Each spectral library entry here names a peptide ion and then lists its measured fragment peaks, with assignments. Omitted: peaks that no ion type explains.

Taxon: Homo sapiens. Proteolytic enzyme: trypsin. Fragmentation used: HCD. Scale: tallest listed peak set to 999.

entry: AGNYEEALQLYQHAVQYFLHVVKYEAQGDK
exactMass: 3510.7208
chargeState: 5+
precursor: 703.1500
# Mass	Rel. Int.	assignment
110.072	342	H immonium
129.066	246	b2
129.102	132	y1-H2O
136.076	999	Y immonium
172.072	160	internal GN
201.087	142	internal EA
231.098	134	internal EE-CO
241.082	130	internal EE-H2O
242.150	353	internal LQ
243.109	732	b3
259.092	144	internal EE
265.118	298	internal YE-CO
293.112	306	internal YE
312.118	166	internal EEA-H2O
313.187	170	internal ALQ
319.160	173	y3
330.129	139	internal EEA
378.176	348	a4
406.170	169	b4
518.187	157	b5-NH3
518.257	222	y5
637.331	374	y11²⁺
693.867	170	y12²⁺
711.369	339	y18³⁺
718.270	160	b7-NH3
735.292	154	b7
767.403	142	y13²⁺
808.412	465	y20³⁺
808.743	756	y20³⁺ iso1
810.361	339	y7
840.431	131	y14-NH3²⁺
846.104	847	y21³⁺
848.938	264	y14²⁺
888.790	329	y22³⁺
889.123	599	y22³⁺ iso1
904.457	172	y15-NH3²⁺
912.967	242	y15²⁺
926.487	270	y23³⁺
926.819	512	y23³⁺ iso1
938.456	311	y8
950.172	279	y24³⁺
962.500	299	y16²⁺
998.019	292	y17²⁺
998.522	397	y17²⁺ iso1
1037.525	625	y9
1066.549	344	y18²⁺
1067.050	502	y18²⁺ iso1
1136.594	277	y10
1273.656	180	y11
END
Estimated confidence: firm, 99%

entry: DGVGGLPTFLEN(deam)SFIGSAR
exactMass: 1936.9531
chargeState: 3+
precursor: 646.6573
# Mass	Rel. Int.	assignment
102.055	116	E immonium
120.081	999	F immonium
143.118	133	internal GL-CO
171.113	343	internal GL
175.119	170	y1
183.149	129	internal LP-CO
211.144	119	internal LP
214.119	105	internal GVG
228.136	141	internal GGL
325.186	144	internal GGLP
390.209	718	y4
471.256	186	a6
499.247	204	b6
503.294	436	y5
650.361	349	y6
679.342	112	b8-H2O
697.352	117	b8
720.358	181	y13²⁺
737.391	238	y7
834.412	115	y8-H2O
844.420	222	b9
852.421	730	y8
963.453	144	y9-H2O
981.459	458	y9
END
Estimated confidence: firm, 99%

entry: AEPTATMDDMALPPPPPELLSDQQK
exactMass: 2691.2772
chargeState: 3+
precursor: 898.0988
# Mass	Rel. Int.	assignment
104.053	90	M immonium
129.102	198	y1-H2O
130.086	32	y1-NH3
147.112	116	y1
167.117	82	internal PP-CO
171.112	34	internal PT-CO
173.091	87	a2
195.112	190	internal PP
199.107	28	internal PT
201.086	36	b2
201.123	29	internal LS
258.144	51	y2-NH3
270.143	43	a3
275.171	31	y2
371.191	27	internal PTAT
470.222	47	b5
577.804	245	y10²⁺
605.288	33	y5
617.256	34	internal PTATMD
626.331	513	y11²⁺
674.856	324	y12²⁺
700.359	45	y6-H2O
723.383	999	y13²⁺
1057.554	57	y9
1063.402	33	b10
1116.431	32	b11-H2O
1134.438	132	b11
1154.602	179	y10
1229.507	37	b12-H2O
1247.516	133	b12
1251.652	284	y11
1348.714	169	y12
1445.746	108	y13
END
Estimated confidence: firm, 99%